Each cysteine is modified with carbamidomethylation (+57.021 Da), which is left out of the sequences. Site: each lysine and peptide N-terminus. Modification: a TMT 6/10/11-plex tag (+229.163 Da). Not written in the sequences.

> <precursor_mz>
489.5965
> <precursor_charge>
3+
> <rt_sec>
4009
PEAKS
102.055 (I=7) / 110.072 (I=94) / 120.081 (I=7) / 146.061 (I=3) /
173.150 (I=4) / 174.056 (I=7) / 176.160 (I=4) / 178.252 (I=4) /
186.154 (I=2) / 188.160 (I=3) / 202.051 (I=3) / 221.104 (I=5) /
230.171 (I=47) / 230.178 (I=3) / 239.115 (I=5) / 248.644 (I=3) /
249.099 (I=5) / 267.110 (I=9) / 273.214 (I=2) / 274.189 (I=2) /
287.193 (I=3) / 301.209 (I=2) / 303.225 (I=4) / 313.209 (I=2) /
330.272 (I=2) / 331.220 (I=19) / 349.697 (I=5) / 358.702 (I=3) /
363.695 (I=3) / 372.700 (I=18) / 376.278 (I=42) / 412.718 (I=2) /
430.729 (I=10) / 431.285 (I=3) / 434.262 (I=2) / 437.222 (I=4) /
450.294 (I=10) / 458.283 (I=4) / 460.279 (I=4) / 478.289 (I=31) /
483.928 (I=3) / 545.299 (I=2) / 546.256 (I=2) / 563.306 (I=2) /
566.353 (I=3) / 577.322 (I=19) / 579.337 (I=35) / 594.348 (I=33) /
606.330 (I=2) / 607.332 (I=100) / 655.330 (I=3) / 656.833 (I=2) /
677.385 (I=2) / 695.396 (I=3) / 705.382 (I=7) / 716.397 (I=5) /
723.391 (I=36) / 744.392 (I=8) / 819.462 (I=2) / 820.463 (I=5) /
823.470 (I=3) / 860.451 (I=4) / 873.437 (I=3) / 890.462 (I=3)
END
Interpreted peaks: 376.278 = y1, 594.348 = y2, 723.391 = y3, 860.451 = y4, 430.729 = y4++, 331.220 = b1, 478.289 = b2, 607.332 = b3, 744.392 = b4, 372.700 = b4++, 873.437 = b5, 437.222 = b5++, 546.256 = b6++, 577.322 = y2-NH3, 705.382 = y3-H2O, 460.279 = b2-H2O, 363.695 = b4-H2O++, 303.225 = a1, 450.294 = a2, 579.337 = a3, 716.397 = a4, 239.115 = int EH-CO, 249.099 = int EH-H2O, 267.110 = int EH, 102.055 = imm E, 110.072 = imm H, 120.081 = imm F, 230.171 = intact tag
Top candidate: TFEHEW[Dioxidation]K - fairly high
Mods: dioxidation on W6 | Elemental formula: C62[13C]8H101N13[15N]2O19 | Theoretical neutral mass: 1465.7607 Da | Error: +4.7 ppm | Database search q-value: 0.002 | From protein: Na(+)/H(+) antiporter NhaA (nhaA, B8FPI3) | Residues: 257-263 | Species: Desulfitobacterium hafniense | Residues the ladder does not order: none

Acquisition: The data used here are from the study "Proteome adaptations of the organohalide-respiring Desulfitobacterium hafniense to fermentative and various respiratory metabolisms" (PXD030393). Source organism: Desulfitobacterium hafniense DCB-2. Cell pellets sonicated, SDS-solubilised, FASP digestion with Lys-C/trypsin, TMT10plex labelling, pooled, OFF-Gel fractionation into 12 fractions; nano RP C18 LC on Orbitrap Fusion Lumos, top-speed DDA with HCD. Recorded for this sample: strain: DCB-2; material: cells; extract: OFF-Gel peptide fraction; fraction: 05. Peptides were produced with trypsin as the protease. Data were collected with HCD fragmentation on Orbitrap Fusion Lumos.